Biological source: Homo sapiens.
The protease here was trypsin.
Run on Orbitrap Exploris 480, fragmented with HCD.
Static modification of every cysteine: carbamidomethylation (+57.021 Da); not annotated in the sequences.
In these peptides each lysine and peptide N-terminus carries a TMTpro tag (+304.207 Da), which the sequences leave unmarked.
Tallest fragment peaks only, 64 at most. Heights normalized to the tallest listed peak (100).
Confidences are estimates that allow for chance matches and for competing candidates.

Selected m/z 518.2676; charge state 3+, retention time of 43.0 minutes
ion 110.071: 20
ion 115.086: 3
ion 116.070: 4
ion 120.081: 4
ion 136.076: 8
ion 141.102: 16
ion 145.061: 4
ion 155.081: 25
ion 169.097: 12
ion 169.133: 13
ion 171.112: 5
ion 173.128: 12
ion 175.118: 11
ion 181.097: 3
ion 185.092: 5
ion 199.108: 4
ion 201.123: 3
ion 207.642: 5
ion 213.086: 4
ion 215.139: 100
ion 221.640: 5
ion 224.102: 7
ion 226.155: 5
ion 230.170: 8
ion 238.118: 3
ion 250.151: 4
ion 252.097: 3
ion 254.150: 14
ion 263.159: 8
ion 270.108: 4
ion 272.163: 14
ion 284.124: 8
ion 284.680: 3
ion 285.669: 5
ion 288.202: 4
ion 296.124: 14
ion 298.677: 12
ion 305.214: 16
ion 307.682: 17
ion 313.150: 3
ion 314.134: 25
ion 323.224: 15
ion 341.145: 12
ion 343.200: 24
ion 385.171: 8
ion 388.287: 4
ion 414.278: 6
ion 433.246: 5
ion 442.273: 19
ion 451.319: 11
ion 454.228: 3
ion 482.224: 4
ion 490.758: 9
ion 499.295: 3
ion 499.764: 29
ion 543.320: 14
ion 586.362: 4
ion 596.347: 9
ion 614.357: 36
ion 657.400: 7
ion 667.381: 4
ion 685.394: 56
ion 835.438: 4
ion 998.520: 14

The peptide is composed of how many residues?
The peptide is 13 residues long.

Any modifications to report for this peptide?
Negative.

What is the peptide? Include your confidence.
HTAAPTDPADGPV (99%)

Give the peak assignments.
imm(H) at 110.07 | int AP-CO at 141.10 | int GP at 155.08 | int AP at 169.10 | int PT-CO at 171.11 | int PT-H2O at 181.10 | int DP-CO at 185.09 | int PT at 199.11 | int DP at 213.09 | y2+ at 215.14 | b1++ at 221.64 | y3-H2O+ at 254.15 | b2-H2O++ at 263.16 | int DGP at 270.11 | y3+ at 272.16 | int DPA at 284.12 | int PTD-H2O at 296.12 | b3-H2O++ at 298.68 | intact tag at 305.21 | b3++ at 307.68 | int PTD at 314.13 | int PADG at 341.15 | b4++ at 343.20 | int APTD at 385.17 | a1+ at 414.28 | b6-H2O++ at 433.25 | b1+ at 442.27 | int PTDPA at 482.22 | b7-H2O++ at 490.76 | b7++ at 499.76 | b2+ at 543.32 | a3+ at 586.36 | b3-H2O+ at 596.35 | b3+ at 614.36 | a4+ at 657.40 | b4-H2O+ at 667.38 | b4+ at 685.39 | b7+ at 998.52

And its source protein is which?
Proteolipid protein 2 (PLP2, Q04941), residues 140 to 152.